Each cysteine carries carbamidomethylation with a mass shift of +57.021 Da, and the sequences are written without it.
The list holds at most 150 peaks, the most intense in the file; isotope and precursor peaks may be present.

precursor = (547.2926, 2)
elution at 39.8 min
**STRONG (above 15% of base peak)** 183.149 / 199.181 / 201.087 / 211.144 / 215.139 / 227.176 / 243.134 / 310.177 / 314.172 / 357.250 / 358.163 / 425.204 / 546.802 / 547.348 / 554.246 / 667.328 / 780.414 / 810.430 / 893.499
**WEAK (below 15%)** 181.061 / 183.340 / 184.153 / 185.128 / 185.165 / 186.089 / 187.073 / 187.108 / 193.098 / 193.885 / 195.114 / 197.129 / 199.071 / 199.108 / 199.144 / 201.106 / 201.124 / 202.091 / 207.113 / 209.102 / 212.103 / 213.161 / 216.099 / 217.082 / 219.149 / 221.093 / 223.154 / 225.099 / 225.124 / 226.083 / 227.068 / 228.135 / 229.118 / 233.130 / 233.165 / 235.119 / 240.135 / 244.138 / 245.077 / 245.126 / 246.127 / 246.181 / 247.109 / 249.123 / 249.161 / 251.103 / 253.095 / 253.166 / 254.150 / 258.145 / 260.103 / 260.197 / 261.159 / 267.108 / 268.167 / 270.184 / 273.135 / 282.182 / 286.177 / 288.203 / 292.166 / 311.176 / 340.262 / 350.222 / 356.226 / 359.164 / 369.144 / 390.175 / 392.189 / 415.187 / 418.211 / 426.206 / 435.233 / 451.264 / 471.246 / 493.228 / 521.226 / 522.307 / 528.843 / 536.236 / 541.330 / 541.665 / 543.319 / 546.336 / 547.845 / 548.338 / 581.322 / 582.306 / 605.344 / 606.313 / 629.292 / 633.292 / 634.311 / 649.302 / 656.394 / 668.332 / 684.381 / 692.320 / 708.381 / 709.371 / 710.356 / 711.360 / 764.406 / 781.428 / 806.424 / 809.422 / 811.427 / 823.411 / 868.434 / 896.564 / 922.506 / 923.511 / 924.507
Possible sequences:
1. AELLLEDYK, confident
Modifications: none
Elemental formula: C50H80N10O17
Monoisotopic mass: 1092.5703 Da
Bonds covered: 6 of 8
Cleavage: one end was not made by the enzyme
Order taken from the database: A1-E2, Y8-K9
Explained peaks: b2 (201.087); y2 (310.177); y5 (667.328); y6 (780.414); int LED (358.163); y3 (425.204); y4 (554.246); b3 (314.172); y7 (893.499); y5 M+1 (668.332); y4-H2O (536.236); int LLED (471.246); y2-H2O (292.166); y3 M+1 (426.206); int LEDY (521.226); int LLL (340.262); int LED M+1 (359.164); b2 M+1 (202.091); a3 (286.177)

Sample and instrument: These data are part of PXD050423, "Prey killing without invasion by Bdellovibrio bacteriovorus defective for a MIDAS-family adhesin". Sample conditions: organism: Escherichia coli prey with Bdellovibrio bacteriovorus predator; strain: B. bacteriovorus HD100 Δbd0875 on E. coli S17-1; material: empty bdelloplasts enriched by Percoll gradient; genotype: predator deletion of bd0875 (MIDAS adhesin). Digestion: trypsin. Measured on Q Exactive (HCD).